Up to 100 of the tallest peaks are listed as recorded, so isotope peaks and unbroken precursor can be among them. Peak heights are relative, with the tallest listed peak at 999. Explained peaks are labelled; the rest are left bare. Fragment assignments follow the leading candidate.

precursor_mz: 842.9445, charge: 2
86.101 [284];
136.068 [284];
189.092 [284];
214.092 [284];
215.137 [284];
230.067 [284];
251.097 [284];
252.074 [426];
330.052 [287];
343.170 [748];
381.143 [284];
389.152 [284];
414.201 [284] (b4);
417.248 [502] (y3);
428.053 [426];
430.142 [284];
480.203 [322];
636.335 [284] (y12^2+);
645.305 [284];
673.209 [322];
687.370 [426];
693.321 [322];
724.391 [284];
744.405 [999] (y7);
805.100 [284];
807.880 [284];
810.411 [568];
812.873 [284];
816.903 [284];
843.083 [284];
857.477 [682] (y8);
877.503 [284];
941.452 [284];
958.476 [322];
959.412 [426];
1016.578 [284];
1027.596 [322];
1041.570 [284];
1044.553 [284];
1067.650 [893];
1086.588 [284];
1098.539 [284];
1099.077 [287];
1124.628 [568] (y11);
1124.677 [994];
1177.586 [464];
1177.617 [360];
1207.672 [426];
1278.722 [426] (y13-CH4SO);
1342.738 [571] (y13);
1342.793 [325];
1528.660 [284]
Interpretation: NDIAM(ox)GPLINAAALER - 90%
Modified residues: oxidation on M5
Molecular formula: C71H121N21O24S
Calculated monoisotopic mass: 1683.8614 Da
Bond coverage: 6 of 15
Source protein: Lactaldehyde dehydrogenase (aldA, P25553)
Position in protein: 321-336
Neutral mass: 1683.874 Da

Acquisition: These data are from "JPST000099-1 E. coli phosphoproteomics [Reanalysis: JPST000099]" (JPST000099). The material is from Escherichia coli. Sample conditions: extract: phosphopeptide enrichment. Enzymatic digestion was performed using trypsin. The instrument in this experiment was TripleTOF 5600.